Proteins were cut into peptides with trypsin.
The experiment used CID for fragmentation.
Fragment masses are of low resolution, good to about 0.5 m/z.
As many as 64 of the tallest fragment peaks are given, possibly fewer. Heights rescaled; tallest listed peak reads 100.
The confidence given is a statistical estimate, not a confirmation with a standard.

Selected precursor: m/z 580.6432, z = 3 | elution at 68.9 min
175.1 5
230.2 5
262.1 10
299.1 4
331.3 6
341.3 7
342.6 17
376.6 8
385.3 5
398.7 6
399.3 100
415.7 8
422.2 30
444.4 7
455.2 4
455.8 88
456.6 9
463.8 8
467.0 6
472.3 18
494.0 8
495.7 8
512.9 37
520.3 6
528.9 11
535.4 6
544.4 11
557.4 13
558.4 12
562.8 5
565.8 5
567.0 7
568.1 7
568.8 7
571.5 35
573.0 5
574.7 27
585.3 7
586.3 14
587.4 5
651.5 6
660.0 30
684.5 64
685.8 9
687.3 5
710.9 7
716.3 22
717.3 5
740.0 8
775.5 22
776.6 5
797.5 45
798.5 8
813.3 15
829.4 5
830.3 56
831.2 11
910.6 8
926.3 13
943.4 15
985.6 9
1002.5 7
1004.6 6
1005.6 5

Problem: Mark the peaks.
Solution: 399.3 = b6^2 | 455.8 = b7^2 | 684.5 = b5 | 830.3 = y6 | 797.5 = b6 | 512.9 = b8^2 | 571.5 = b4 | 660.0 = b10^2 | 422.2 = y3 | 574.7 = parent-18^3 | 716.3 = y5 | 472.3 = a3 or y7^2 | 943.4 = y7 | 813.3 = y6-17 | 528.9 = y8^2 | 831.2 = y6 isotope | 262.1 = y2 | 910.6 = b7 | 798.5 = b6 isotope | 740.0 = b11^2 | 415.7 = y6^2 | 717.3 = y5 isotope | 175.1 = y1

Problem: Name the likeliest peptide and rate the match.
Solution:
- (tmt)-QAAAIILNMYC(cam)SR | confident, 99%

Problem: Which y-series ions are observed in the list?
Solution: y1, y2, y3, y5, y6, y7 and y8.

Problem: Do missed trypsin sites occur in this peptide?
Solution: None were missed.

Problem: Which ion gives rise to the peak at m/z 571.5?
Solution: The signal at m/z 571.5 corresponds to b4, namely the first 4 residues (QAAA), charge 1+.